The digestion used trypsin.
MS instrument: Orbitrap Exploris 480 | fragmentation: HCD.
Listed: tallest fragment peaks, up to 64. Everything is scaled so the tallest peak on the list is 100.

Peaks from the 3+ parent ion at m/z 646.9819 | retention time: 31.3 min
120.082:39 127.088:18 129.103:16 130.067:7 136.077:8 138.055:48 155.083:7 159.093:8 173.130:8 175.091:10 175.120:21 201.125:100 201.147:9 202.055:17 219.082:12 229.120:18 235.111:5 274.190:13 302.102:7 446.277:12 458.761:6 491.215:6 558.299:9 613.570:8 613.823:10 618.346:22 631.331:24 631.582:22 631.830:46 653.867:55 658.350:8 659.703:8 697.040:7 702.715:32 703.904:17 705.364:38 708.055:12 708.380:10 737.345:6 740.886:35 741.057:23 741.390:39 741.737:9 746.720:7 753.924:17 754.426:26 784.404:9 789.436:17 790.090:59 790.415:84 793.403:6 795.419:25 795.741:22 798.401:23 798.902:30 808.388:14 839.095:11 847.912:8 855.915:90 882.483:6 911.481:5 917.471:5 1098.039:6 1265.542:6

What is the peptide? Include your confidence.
{"DIDDAFFAETRPDGTIR": 0.99}

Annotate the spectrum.
120.08 → Imm-F
175.12 → y1
201.13 → a2
229.12 → b2
302.10 → int(DDA)
446.28 → y4
558.30 → y10++
631.83 → y11++
705.36 → y12++
740.89 → y13++
741.39 → y13++ isotope
798.40 → y14++
798.90 → y14++ isotope
855.92 → y15++

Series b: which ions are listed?
b2.

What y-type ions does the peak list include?
y1, y4, y10, y11, y12, y13, y14 and y15.

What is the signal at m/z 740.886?
m/z 740.886 represents y13++, namely the last 13 residues (AFFAETRPDGTIR), charge 2+.

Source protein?
Ribonuclease II (C3Y92_18770, A0A4P6HUK2, Solidesulfovibrio carbinolicus), residues 303 to 319.